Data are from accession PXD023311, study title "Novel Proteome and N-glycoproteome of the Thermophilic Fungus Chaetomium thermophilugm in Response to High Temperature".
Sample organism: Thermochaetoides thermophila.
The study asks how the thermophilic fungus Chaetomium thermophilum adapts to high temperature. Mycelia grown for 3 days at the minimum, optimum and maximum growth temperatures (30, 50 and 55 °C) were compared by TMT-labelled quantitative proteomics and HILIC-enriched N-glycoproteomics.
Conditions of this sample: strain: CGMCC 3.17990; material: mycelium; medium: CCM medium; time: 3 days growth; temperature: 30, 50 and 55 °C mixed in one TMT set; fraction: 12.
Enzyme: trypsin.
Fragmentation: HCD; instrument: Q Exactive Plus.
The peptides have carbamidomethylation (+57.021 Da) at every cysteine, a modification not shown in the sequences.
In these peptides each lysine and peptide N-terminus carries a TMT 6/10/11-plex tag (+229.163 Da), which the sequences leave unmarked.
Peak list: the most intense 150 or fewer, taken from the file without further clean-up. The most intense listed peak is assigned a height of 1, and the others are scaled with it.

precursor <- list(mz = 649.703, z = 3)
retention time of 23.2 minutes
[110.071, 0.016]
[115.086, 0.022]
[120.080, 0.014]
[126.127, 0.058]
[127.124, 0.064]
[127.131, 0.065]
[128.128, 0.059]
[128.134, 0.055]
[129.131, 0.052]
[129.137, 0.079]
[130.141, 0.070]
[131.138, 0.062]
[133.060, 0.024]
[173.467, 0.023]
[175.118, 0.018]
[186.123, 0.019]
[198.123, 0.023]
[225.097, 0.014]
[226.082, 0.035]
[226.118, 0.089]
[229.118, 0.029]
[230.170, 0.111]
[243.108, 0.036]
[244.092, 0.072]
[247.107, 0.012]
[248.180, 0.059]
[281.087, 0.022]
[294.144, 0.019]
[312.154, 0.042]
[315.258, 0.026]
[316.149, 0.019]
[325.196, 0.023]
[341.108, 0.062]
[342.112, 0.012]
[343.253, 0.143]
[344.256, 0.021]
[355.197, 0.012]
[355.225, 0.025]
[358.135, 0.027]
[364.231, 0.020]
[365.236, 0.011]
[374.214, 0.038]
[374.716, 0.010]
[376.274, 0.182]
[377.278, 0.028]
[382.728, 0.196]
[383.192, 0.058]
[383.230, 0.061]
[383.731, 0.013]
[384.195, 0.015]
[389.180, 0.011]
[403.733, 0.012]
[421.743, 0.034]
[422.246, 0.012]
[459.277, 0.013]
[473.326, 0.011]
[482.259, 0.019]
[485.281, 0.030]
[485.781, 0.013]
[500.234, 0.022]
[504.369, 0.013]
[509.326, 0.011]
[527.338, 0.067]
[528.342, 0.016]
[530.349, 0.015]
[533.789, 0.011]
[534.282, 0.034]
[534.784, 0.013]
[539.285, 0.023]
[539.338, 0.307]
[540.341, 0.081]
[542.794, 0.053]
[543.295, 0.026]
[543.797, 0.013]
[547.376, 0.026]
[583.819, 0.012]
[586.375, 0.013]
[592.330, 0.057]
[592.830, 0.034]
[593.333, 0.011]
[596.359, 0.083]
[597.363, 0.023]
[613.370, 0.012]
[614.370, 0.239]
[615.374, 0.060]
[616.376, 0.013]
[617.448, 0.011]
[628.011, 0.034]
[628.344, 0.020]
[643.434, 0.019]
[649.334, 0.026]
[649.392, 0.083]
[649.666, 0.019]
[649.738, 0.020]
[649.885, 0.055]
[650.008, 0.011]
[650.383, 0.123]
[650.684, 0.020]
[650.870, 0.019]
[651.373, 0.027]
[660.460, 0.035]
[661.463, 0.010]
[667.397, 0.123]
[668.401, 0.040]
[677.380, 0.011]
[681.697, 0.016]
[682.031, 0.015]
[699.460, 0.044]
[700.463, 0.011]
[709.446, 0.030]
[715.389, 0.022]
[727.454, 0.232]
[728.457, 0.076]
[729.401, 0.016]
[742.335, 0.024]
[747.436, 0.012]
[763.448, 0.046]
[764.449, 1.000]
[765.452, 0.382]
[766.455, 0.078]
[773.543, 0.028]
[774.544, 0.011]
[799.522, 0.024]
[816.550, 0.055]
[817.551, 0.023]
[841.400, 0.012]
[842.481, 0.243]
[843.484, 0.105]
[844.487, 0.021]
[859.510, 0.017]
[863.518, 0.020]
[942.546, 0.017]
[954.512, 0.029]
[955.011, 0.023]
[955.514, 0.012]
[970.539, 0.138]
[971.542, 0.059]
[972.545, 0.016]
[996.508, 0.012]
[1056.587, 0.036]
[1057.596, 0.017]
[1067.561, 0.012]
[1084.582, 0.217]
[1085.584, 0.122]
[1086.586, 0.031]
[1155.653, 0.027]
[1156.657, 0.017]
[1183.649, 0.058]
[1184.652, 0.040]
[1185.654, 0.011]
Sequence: LPSSLDQNVPQYK (99%)
Modified residues: only the fixed ones
Monoisotopic mass: 1946.0879 Da
Share of listed intensity explained: 74%
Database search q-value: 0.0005
Source protein: E3 ubiquitin-protein ligase RSP5 (RSP5, G0S9J5)
Organism: Chaetomium thermophilum
Observed mass: 1946.087 Da
Order taken from the database: P2-S3
Assignments:
126.127  reporter
127.124  reporter
127.131  reporter
128.128  reporter
128.134  reporter
129.131  reporter
129.137  reporter
130.141  reporter
131.138  reporter
198.123  internal-PQ-CO
226.118  internal-PQ
229.118  internal-LD
230.170  tag ion
243.108  internal-QN
244.092  internal-DQ
315.258  a1
316.149  internal-SLD
343.253  b1
344.256  b1 13C
358.135  internal-DQN
374.214  y4-NH3++
374.716  y4-NH3++ 13C
376.274  y1
377.278  y1 13C
382.728  y4++
383.230  y4++ 13C
383.731  y4++ 13C2
389.180  internal-PQY
500.234  internal-PSSLD
509.326  b3-H2O
527.338  b3
528.342  b3 13C
539.338  y2
540.341  y2 13C
586.375  a4
596.359  b4-H2O
597.363  b4-H2O 13C
614.370  b4
615.374  b4 13C
616.376  b4 13C2
667.397  y3
668.401  y3 13C
699.460  a5
700.463  a5 13C
709.446  b5-H2O
727.454  b5
728.457  b5 13C
764.449  y4
765.452  y4 13C
766.455  y4 13C2
842.481  b6
843.484  b6 13C
844.487  b6 13C2
863.518  y5
942.546  a7
970.539  b7
971.542  b7 13C
972.545  b7 13C2
1056.587  a8
1057.596  a8 13C
1067.561  b8-NH3
1084.582  b8
1085.584  b8 13C
1086.586  b8 13C2
1155.653  a9
1156.657  a9 13C
1183.649  b9
1184.652  b9 13C
1185.654  b9 13C2